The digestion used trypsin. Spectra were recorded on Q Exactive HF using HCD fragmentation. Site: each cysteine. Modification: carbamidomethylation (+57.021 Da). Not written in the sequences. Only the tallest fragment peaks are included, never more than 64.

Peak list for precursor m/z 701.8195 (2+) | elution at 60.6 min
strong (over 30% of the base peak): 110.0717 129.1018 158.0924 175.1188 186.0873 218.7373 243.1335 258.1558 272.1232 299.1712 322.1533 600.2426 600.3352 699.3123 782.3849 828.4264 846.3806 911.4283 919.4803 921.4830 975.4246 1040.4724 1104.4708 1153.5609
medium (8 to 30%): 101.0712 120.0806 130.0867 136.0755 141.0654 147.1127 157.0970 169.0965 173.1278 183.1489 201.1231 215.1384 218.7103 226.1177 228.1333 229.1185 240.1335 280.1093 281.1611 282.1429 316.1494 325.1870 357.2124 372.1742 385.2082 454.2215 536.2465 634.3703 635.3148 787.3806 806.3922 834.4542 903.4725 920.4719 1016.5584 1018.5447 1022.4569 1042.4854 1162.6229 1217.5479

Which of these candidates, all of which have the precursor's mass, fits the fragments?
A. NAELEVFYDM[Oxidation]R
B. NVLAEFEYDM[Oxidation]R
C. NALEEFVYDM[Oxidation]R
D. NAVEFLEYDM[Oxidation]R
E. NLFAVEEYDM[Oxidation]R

C fits best.

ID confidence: 99%
Peak assignments: 158.0924 -> a2; 186.0873 -> b2; 1040.4724 -> y8-CH4SO; 299.1712 -> b3; 258.1558 -> y2-CH4SO; 911.4283 -> y7-CH4SO; 322.1533 -> y2; 1104.4708 -> y8; 975.4246 -> y7; 782.3849 -> y6-CH4SO; 175.1188 -> y1; 846.3806 -> y6; 600.2426 -> y4; 699.3123 -> y5; 136.0755 -> immonium Y; 635.3148 -> y5-CH4SO; 120.0806 -> immonium F; 536.2465 -> y4-CH4SO; 282.1429 -> b3-NH3; 372.1742 -> internal LEE; 1217.5479 -> y9; 281.1611 -> b3-H2O
Probably mixed in: GVDLVLNSLSEEK/2 at m/z 701.88, with 147.1127 -> y1; 157.0970 -> b2; 272.1232 -> b3; 385.2082 -> b4; 806.3922 -> y7; 1018.5447 -> y9